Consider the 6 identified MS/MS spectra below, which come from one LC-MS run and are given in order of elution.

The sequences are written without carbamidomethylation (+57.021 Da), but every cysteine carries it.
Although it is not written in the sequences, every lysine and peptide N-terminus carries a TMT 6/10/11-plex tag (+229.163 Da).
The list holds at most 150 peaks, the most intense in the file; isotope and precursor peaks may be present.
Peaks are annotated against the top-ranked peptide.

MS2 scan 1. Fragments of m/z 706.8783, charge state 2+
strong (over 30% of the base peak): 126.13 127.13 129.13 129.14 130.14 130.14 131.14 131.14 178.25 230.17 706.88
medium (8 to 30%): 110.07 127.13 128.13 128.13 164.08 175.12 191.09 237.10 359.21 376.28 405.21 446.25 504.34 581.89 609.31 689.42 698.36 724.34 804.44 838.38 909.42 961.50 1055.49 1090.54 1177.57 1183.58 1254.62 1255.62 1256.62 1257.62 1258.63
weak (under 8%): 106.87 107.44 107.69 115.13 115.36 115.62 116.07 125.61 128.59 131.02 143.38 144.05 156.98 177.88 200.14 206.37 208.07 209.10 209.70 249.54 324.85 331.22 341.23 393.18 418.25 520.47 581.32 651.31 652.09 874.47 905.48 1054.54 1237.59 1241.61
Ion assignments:
y1: 376.28
y2: 504.34
y4: 689.42
y5: 804.44
y7: 1054.54
b1: 359.21
b2: 446.25
b3: 609.31
b4: 724.34
b5: 838.38
b6: 909.42
a1: 331.22
a2: 418.25
a3: 581.32
p-17^2+: 698.36
p^2+: 706.88
cleaved tag: 230.17
reporter ion: 126.13
reporter ion: 127.13
reporter ion: 127.13
reporter ion: 128.13
reporter ion: 128.13
reporter ion: 129.13
reporter ion: 129.14
reporter ion: 130.14
reporter ion: 130.14
reporter ion: 131.14
reporter ion: 131.14
Best candidate: ESYDNAQK (99%)
Intensity explained: 61%
Species: Desulfitobacterium hafniense

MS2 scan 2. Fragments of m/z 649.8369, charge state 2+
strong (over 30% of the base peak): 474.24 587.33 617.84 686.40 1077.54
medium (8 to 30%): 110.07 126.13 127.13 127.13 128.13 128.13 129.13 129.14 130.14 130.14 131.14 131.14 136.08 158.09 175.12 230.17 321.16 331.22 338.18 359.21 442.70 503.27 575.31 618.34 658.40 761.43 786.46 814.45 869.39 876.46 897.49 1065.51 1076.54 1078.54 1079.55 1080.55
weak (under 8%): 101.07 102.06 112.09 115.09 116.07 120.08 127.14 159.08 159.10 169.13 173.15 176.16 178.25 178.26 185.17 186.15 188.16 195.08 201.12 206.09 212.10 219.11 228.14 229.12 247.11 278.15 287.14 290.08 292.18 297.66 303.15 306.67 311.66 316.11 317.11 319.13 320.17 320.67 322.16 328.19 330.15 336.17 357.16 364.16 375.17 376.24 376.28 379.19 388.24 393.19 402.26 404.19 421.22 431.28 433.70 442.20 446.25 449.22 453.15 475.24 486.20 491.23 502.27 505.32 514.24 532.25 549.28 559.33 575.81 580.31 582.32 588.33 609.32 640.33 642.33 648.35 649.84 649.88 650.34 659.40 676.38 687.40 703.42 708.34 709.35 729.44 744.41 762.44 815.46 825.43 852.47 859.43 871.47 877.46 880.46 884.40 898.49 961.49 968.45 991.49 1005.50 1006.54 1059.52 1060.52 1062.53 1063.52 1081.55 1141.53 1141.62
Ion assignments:
y1: 175.12
y2: 338.18
y6: 825.43
b1: 359.21
b2: 474.24
b3: 587.33
b4: 686.40
b5: 814.45
b6: 961.49
y1-17: 158.09
y2-17: 321.16
y3-64: 421.22
y4-64: 549.28
y5-64: 648.35
y6-64: 761.43
y7-64: 876.46
b6-64: 897.49
a1: 331.22
a2: 446.25
a3: 559.33
a4: 658.40
a5: 786.46
p-64^2+: 617.84
p^2+: 649.84
internal DLV: 328.19
internal VQM(ox): 375.17
immonium Q: 101.07
immonium E: 102.06
immonium R-17: 112.09
immonium Y: 136.08
cleaved tag: 230.17
reporter ion: 126.13
reporter ion: 127.13
reporter ion: 127.13
reporter ion: 127.14
reporter ion: 128.13
reporter ion: 128.13
reporter ion: 129.13
reporter ion: 129.14
reporter ion: 130.14
reporter ion: 130.14
reporter ion: 131.14
reporter ion: 131.14
b2 13C: 475.24
b3 13C: 588.33
p-64^2+ 13C: 618.34
p^2+ 13C: 650.34
a4 13C: 659.40
b4 13C: 687.40
y6-64 13C: 762.44
b5 13C: 815.46
y7-64 13C: 877.46
b6-64 13C: 898.49
Best candidate: EDLVQM(ox)YR (99%)
Intensity explained: 65%
Species: Desulfitobacterium hafniense

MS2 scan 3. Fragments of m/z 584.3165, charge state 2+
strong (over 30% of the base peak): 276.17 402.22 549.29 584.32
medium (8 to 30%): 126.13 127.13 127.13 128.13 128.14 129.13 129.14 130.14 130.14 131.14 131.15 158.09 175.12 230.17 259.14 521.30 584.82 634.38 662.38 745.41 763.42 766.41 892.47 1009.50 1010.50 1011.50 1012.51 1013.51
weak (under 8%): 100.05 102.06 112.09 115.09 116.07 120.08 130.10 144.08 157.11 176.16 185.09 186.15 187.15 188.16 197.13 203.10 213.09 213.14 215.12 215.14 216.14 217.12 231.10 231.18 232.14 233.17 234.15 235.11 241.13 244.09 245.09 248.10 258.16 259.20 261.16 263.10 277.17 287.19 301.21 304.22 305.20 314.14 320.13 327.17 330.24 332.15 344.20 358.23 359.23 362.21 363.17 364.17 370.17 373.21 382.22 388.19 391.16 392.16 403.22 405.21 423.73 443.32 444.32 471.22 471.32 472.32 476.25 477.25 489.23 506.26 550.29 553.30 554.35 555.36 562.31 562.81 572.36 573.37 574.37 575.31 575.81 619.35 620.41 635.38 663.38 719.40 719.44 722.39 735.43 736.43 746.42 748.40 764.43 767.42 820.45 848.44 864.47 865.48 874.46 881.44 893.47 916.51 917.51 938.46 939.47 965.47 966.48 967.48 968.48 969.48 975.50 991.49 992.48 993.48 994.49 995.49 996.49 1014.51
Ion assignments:
y1: 175.12
y2: 276.17
y3: 405.21
y4: 506.26
y5: 619.35
y6: 766.41
y7: 881.44
b1: 287.19
b2: 402.22
b3: 549.29
b4: 662.38
b5: 763.42
b6: 892.47
y1-18: 157.11
y1-17: 158.09
y2-18: 258.16
y2-17: 259.14
y3-17: 388.19
y4-17: 489.23
y6-18: 748.40
b5-18: 745.41
b6-18: 874.46
b7-18: 975.50
a1: 259.20
a3: 521.30
a4: 634.38
a5: 735.43
a6: 864.47
p-18^2+: 575.31
p^2+: 584.32
internal LT-28: 187.15
internal LT-18: 197.13
internal TE-28: 203.10
internal TE-18: 213.09
internal LT: 215.14
internal TE: 231.10
internal FL-28: 233.17
internal DF-28: 235.11
internal FL: 261.16
internal DF: 263.10
internal TET-18: 314.14
internal TET: 332.15
internal FLT-18: 344.20
internal FLT: 362.21
immonium E: 102.06
immonium R-17: 112.09
immonium F: 120.08
cleaved tag: 230.17
reporter ion: 126.13
reporter ion: 127.13
reporter ion: 127.13
reporter ion: 128.13
reporter ion: 128.14
reporter ion: 129.13
reporter ion: 129.14
reporter ion: 130.14
reporter ion: 130.14
reporter ion: 131.14
reporter ion: 131.15
cleaved tag 13C: 231.18
y2 13C: 277.17
b2 13C: 403.22
b3 13C: 550.29
p-18^2+ 13C: 575.81
p^2+ 13C: 584.82
a4 13C: 635.38
b4 13C: 663.38
a5 13C: 736.43
b5-18 13C: 746.42
b5 13C: 764.43
y6 13C: 767.42
a6 13C: 865.48
b6 13C: 893.47
Best candidate: GDFLTETR (99%)
Intensity explained: 77%
Species: Desulfitobacterium hafniense

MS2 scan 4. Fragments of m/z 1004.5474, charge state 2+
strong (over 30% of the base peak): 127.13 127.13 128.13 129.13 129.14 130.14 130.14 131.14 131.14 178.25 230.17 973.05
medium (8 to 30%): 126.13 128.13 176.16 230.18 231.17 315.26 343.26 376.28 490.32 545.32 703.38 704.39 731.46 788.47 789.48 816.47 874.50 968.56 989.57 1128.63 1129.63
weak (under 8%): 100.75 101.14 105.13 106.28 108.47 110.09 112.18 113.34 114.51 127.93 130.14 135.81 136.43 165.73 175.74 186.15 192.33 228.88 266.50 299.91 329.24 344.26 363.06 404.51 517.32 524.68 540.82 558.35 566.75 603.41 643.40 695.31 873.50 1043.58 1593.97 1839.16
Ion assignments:
y1: 376.28
y2: 490.32
y3: 603.41
y4: 731.46
b1: 343.26
b3: 545.32
b5: 703.38
b6: 816.47
b7: 873.50
y9-64: 1128.63
a1: 315.26
a3: 517.32
a6: 788.47
cleaved tag: 230.17
reporter ion: 126.13
reporter ion: 127.13
reporter ion: 127.13
reporter ion: 128.13
reporter ion: 128.13
reporter ion: 129.13
reporter ion: 129.14
reporter ion: 130.14
reporter ion: 130.14
reporter ion: 130.14
reporter ion: 131.14
reporter ion: 131.14
cleaved tag 13C: 231.17
b1 13C: 344.26
b5 13C: 704.39
a6 13C: 789.48
y9-64 13C: 1129.63
Best candidate: ISDTGIGM(ox)GAEQLNK (99%)
Intensity explained: 70%
Species: Desulfitobacterium hafniense

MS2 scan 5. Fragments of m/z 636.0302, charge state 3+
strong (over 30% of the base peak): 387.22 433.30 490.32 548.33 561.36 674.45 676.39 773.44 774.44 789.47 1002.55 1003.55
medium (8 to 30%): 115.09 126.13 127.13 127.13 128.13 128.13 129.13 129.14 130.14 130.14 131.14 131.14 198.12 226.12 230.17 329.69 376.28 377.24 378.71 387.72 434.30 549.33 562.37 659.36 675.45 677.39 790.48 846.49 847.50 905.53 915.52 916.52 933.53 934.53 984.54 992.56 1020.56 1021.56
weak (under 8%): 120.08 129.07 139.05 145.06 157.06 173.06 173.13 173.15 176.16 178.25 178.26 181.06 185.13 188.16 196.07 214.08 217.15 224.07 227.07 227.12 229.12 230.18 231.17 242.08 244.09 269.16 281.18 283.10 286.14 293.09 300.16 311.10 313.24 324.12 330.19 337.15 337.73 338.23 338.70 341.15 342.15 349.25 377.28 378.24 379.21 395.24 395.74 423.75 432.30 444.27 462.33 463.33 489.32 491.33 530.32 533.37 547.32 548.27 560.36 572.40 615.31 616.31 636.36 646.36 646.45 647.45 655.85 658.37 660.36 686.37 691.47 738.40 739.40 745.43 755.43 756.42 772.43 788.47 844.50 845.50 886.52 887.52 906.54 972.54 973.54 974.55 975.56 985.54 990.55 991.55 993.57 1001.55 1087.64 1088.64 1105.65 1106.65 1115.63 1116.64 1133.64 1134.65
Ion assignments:
y1: 376.28
y2: 433.30
y2^2+: 217.15
y3: 548.33
y4: 676.39
y4^2+: 338.70
y5: 773.44
y5^2+: 387.22
y6: 886.52
b1: 377.24
b2: 490.32
b3: 561.36
b4: 674.45
b5: 789.47
b6: 846.49
b7: 933.53
b8: 1020.56
b9: 1133.64
y3-18: 530.32
y4-18: 658.37
y4-17: 659.36
y4-18^2+: 329.69
y5-18: 755.43
y5-17^2+: 378.71
b7-18: 915.52
b8-18: 1002.55
b9-18: 1115.63
a1: 349.25
a2: 462.33
a3: 533.37
a4: 646.45
a7: 905.53
a8: 992.56
a9: 1105.65
internal GS: 145.06
internal DG: 173.06
internal IA: 185.13
internal PQ-28: 198.12
internal PQ: 226.12
internal LD: 229.12
internal QD: 244.09
internal LDG: 286.14
internal ALD: 300.16
internal PQD: 341.15
immonium F: 120.08
cleaved tag: 230.17
reporter ion: 126.13
reporter ion: 127.13
reporter ion: 127.13
reporter ion: 128.13
reporter ion: 128.13
reporter ion: 129.13
reporter ion: 129.14
reporter ion: 130.14
reporter ion: 130.14
reporter ion: 131.14
reporter ion: 131.14
internal PQ 13C: 227.12
cleaved tag 13C: 231.17
y4-18^2+ 13C: 330.19
internal PQD 13C: 342.15
y1 13C: 377.28
b1 13C: 378.24
y5-17^2+ 13C: 379.21
y5^2+ 13C: 387.72
y2 13C: 434.30
a2 13C: 463.33
b2 13C: 491.33
y3 13C: 549.33
b3 13C: 562.37
a4 13C: 647.45
y4-17 13C: 660.36
b4 13C: 675.45
y4 13C: 677.39
y5 13C: 774.44
b5 13C: 790.48
b6 13C: 847.50
y6 13C: 887.52
a7 13C: 906.54
b7-18 13C: 916.52
b7 13C: 934.53
a8 13C: 993.57
b8-18 13C: 1003.55
b8 13C: 1021.56
a9 13C: 1106.65
b9-18 13C: 1116.64
b9 13C: 1134.65
Best candidate: FIALDGSSLPQDGK (99%)
Intensity explained: 90%
Species: Desulfitobacterium hafniense

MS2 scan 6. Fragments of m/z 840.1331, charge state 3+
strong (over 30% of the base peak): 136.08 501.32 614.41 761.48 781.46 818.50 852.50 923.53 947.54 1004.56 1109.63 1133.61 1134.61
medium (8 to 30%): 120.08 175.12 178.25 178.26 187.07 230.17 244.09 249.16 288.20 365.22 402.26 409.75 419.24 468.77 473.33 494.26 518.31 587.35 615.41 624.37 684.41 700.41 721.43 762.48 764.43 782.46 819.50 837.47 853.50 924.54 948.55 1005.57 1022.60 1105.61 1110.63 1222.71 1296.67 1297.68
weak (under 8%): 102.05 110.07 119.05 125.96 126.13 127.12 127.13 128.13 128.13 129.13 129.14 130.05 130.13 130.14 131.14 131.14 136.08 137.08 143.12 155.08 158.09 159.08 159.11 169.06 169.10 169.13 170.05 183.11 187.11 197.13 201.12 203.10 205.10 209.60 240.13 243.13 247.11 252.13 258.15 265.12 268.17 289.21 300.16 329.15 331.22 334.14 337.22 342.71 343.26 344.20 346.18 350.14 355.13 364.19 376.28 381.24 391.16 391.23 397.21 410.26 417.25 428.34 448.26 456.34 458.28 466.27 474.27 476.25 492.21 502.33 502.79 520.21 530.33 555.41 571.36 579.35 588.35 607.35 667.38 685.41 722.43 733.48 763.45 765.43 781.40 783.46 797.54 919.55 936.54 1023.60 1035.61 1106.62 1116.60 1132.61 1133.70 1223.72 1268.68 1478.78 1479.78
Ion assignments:
y1: 175.12
y2: 288.20
y3: 417.25
y4: 530.33
y5: 587.35
y6: 684.41
y6^2+: 342.71
y7: 781.46
y7^2+: 391.23
y8: 852.50
y9: 923.53
y10: 1022.60
y11: 1109.63
y12: 1222.71
b1: 331.22
b2: 402.26
b3: 501.32
b4: 614.41
b5: 761.48
b6: 818.50
b7: 947.54
b8: 1004.56
b9: 1133.61
b10: 1296.67
y1-17: 158.09
y6-17: 667.38
y7-18: 763.45
y7-17: 764.43
b12-18: 1478.78
a3: 473.33
a5: 733.48
a7: 919.55
a9: 1105.61
a10: 1268.68
internal PG: 155.08
internal GE-28: 159.08
internal SV-28: 159.11
internal GE-18: 169.06
internal AP: 169.10
internal IS-18: 183.11
internal GE: 187.07
internal SV: 187.11
internal IS: 201.12
internal FG: 205.10
internal AAP: 240.13
internal LE: 243.13
internal GEG: 244.09
internal PPG: 252.13
internal SVA: 258.15
internal PGL: 268.17
internal GLE: 300.16
internal FGE: 334.14
internal YIS-18: 346.18
internal GEY: 350.14
internal YIS: 364.19
internal PPGL: 365.22
internal FGEG: 391.16
internal PGLE: 397.21
internal PPGLE: 494.26
internal PPGLEL: 607.35
immonium E: 102.05
immonium F: 120.08
immonium Y: 136.08
cleaved tag: 230.17
reporter ion: 126.13
reporter ion: 127.12
reporter ion: 127.13
reporter ion: 128.13
reporter ion: 128.13
reporter ion: 129.13
reporter ion: 129.14
reporter ion: 130.13
reporter ion: 130.14
reporter ion: 131.14
reporter ion: 131.14
immonium Y 13C: 137.08
y2 13C: 289.21
b3 13C: 502.33
y5 13C: 588.35
b4 13C: 615.41
y6 13C: 685.41
b5 13C: 762.48
y7-17 13C: 765.43
y7 13C: 782.46
y7 13C2: 783.46
b6 13C: 819.50
y8 13C: 853.50
y9 13C: 924.54
b7 13C: 948.55
b8 13C: 1005.57
y10 13C: 1023.60
a9 13C: 1106.62
y11 13C: 1110.63
b9 13C: 1134.61
y12 13C: 1223.72
b10 13C: 1297.68
b12-18 13C: 1479.78
Best candidate: TAVLFGEGEYISVAAPPGLELR (99%)
Intensity explained: 83%
Species: Desulfitobacterium hafniense

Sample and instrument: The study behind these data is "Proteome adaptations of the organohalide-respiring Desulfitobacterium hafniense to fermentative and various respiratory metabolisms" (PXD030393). The material is from Desulfitobacterium hafniense DCB-2. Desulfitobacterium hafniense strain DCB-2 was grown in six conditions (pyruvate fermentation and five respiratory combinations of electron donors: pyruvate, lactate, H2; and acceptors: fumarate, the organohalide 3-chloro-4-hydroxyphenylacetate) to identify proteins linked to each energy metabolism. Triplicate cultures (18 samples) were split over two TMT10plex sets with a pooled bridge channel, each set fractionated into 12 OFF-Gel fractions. Conditions of this sample: strain: DCB-2; material: cells; extract: OFF-Gel peptide fraction; fraction: 01. Enzyme: trypsin. Fragmentation by HCD; spectra measured on Orbitrap Fusion Lumos.